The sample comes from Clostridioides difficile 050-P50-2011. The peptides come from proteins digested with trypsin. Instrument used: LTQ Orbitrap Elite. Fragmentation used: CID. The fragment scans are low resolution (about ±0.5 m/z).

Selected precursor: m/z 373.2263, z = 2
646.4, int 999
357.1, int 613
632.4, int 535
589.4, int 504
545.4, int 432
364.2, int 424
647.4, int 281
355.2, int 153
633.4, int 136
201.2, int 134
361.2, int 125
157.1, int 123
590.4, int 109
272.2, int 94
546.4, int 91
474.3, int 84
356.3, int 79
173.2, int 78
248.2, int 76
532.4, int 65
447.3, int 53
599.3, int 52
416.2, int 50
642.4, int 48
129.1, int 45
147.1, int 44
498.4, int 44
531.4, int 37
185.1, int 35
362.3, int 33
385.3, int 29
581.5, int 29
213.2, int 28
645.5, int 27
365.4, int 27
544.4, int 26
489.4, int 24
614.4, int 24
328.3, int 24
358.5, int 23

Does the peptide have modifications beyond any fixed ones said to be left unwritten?
No.

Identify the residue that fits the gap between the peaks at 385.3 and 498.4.
Taking the difference yields 113.1, in agreement with leucine or isoleucine (L/I), residue mass 113.1.

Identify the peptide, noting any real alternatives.
VGDIITK [99%]

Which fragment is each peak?
147.1 (y1), 248.2 (y2), 361.2 (y3), 474.3 (y4), 589.4 (y5), 646.4 (y6), 157.1 (b2), 272.2 (b3), 385.3 (b4), 498.4 (b5), 599.3 (b6), 364.2 (precursor-H2O^2), 362.3 (y3 13C), 590.4 (y5 13C), 647.4 (y6 13C)

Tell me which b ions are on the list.
b2, b3, b4, b5 and b6.

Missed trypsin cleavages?
No missed sites.

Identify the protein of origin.
Serine protease, HrtA family (degQ, A0AAX3GZH4), residues 311 to 317.

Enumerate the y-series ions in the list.
y1, y2, y3, y4, y5 and y6.